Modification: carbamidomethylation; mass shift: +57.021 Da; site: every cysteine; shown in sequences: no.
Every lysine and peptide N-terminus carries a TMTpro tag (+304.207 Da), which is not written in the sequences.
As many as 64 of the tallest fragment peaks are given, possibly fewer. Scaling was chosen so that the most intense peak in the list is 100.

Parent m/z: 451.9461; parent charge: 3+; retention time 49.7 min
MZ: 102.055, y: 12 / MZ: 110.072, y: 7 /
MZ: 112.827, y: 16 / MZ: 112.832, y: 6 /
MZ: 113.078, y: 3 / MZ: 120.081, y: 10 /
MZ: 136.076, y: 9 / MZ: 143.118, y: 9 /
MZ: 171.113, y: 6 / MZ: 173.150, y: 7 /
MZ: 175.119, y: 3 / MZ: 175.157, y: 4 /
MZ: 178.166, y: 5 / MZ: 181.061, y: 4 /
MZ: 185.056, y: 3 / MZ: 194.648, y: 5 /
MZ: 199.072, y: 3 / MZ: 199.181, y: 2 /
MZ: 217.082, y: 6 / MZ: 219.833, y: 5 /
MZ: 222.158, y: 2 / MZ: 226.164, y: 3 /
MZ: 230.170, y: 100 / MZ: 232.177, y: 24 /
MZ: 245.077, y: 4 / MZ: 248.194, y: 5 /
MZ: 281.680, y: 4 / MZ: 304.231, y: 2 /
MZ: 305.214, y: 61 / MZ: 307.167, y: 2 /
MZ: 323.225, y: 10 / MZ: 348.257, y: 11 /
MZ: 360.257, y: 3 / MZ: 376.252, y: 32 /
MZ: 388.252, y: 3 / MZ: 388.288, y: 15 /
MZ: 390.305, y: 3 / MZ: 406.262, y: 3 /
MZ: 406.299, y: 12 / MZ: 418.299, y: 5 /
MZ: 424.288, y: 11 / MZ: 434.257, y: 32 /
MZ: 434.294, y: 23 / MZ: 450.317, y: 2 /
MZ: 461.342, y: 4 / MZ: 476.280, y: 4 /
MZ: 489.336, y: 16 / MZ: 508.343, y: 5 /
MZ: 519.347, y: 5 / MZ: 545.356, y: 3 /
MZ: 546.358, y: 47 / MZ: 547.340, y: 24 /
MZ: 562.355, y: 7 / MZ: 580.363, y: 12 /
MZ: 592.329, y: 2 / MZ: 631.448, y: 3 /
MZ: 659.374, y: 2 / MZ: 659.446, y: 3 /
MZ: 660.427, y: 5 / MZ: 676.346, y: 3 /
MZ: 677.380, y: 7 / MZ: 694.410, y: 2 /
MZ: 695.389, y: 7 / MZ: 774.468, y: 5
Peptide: AIGLDEK, probability 0.50 / AIGIDEK, probability 0.50
Leucine and isoleucine cannot be told apart here.
Precursor neutral mass: 1352.816 Da
Peak identities (top candidate): 226.164 is y1++, 580.363 is y2+, 695.389 is y3+, 376.252 is b1+, 489.336 is b2+, 546.358 is b3+, 659.446 is b4+, 774.468 is b5+, 434.294 is y1-NH3+, 562.355 is y2-H2O+, 281.680 is y2-H2O++, 677.380 is y3-H2O+, 348.257 is a1+, 461.342 is a2+, 631.448 is a4+, 102.055 is immonium E, 305.214 is whole tag

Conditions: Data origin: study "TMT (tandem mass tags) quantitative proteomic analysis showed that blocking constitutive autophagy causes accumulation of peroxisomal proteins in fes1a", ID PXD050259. The sample was prepared from Arabidopsis thaliana. Protease used: trypsin. Fragment spectra were generated by HCD and measured on Q Exactive HF.